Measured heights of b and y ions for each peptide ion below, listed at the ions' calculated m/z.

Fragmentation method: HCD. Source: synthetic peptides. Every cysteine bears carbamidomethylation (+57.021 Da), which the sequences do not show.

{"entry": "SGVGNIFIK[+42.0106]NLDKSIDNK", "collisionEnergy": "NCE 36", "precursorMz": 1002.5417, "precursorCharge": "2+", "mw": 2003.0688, "data": [[147.113, 42, "y1"], [244.129, 88, "b3"], [261.156, 100, "y2"], [301.151, 25, "b4"], [376.183, 52, "y3"], [415.194, 49, "b5"], [489.267, 16, "y4"], [528.278, 55, "b6"], [576.299, 73, "y5"], [675.346, 13, "b7"], [704.394, 81, "y6"], [788.430, 9, "b8"], [819.421, 59, "y7"], [932.505, 35, "y8"], [1046.548, 56, "y9"], [1216.653, 95, "y10"], [1329.737, 48, "y11"], [1476.806, 54, "y12"]]}

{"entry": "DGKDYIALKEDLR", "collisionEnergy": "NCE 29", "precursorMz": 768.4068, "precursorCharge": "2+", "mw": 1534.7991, "data": [[175.119, 8, "y1"], [288.203, 100, "y2"], [301.151, 9, "b3"], [403.230, 6, "y3"], [416.178, 33, "b4"], [532.273, 11, "y4"], [560.822, 6, "y9²⁺"], [579.241, 22, "b5"], [618.335, 8, "y10²⁺"], [660.367, 22, "y5"], [682.383, 10, "y11²⁺"], [692.325, 19, "b6"], [710.893, 34, "y12²⁺"], [763.362, 10, "b7"], [773.452, 24, "y6"], [844.489, 67, "y7"], [876.446, 9, "b8"], [957.573, 31, "y8"], [1004.541, 3, "b9"], [1120.636, 23, "y9"], [1133.584, 5, "b10"], [1235.663, 24, "y10"], [1248.611, 28, "b11"], [1361.695, 1, "b12"]]}

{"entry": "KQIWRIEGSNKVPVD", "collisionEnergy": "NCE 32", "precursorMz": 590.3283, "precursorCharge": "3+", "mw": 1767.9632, "data": [[134.045, 8, "y1"], [233.113, 12, "y2"], [257.161, 6, "b2"], [330.166, 100, "y3"], [370.245, 6, "b3"], [429.234, 9, "y4"], [477.780, 3, "b7²⁺"], [606.828, 11, "b10²⁺"], [607.330, 6, "y11²⁺"], [670.875, 41, "b11²⁺"], [671.372, 24, "y6"], [700.370, 5, "y12²⁺"], [720.410, 62, "b12²⁺"], [756.912, 17, "y13²⁺"], [820.941, 13, "y14²⁺"], [1212.648, 10, "b10"], [1213.654, 7, "y11"]]}

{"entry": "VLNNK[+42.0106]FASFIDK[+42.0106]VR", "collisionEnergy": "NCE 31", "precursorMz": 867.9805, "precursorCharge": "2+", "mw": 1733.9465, "data": [[175.119, 11, "y1"], [213.160, 12, "b2"], [274.187, 5, "y2"], [327.203, 7, "b3"], [441.246, 11, "b4"], [444.293, 20, "y3"], [559.320, 18, "y4"], [611.351, 13, "b5"], [647.861, 1, "y10²⁺"], [672.404, 17, "y5"], [758.420, 2, "b6"], [819.472, 22, "y6"], [829.457, 1, "b7"], [906.504, 55, "y7"], [977.541, 81, "y8"], [1124.610, 100, "y9"], [1294.715, 18, "y10"], [1408.758, 13, "y11"], [1522.801, 8, "y12"]]}